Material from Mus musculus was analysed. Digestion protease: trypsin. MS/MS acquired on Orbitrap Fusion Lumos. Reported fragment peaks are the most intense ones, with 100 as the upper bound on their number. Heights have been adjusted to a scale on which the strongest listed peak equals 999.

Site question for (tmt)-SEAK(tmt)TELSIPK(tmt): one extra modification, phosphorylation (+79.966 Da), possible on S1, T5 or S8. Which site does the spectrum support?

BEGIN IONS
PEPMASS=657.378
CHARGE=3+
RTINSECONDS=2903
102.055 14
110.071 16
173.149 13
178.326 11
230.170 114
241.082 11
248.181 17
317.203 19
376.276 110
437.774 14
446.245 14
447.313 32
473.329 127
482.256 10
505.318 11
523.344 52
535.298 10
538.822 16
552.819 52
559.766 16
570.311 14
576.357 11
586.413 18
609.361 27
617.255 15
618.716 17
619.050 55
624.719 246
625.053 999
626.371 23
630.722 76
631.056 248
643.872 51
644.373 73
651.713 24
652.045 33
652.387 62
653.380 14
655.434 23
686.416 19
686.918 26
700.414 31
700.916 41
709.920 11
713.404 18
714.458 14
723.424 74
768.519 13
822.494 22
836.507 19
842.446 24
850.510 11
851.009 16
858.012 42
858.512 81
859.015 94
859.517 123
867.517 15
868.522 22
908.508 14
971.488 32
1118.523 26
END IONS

On the basis of b6++ at 552.819 and b7++ at 609.361, the site that fits is S8, not T5. The signal assigned to b1 at 317.203, b6++ at 552.819 and b7++ at 609.361 is compatible with S8 and not with S1. S8 bears the modification, and the peptide is (tmt)-SEAK(tmt)TELS(ph)IPK(tmt).

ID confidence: very strong
Fragment annotation:
376.276: y1
473.329: y2
586.413: y3
317.203: b1
446.245: b2
437.774: b4++
552.819: b6++
609.361: b7++
655.434: y4-H3PO4
768.519: y5-H3PO4
643.872: b8-H3PO4++
700.414: b9-H3PO4++
624.719: p-H3PO4+++
102.055: imm(E)
230.170: tag ion
644.373: b8-H3PO4++ isotope
700.916: b9-H3PO4++ isotope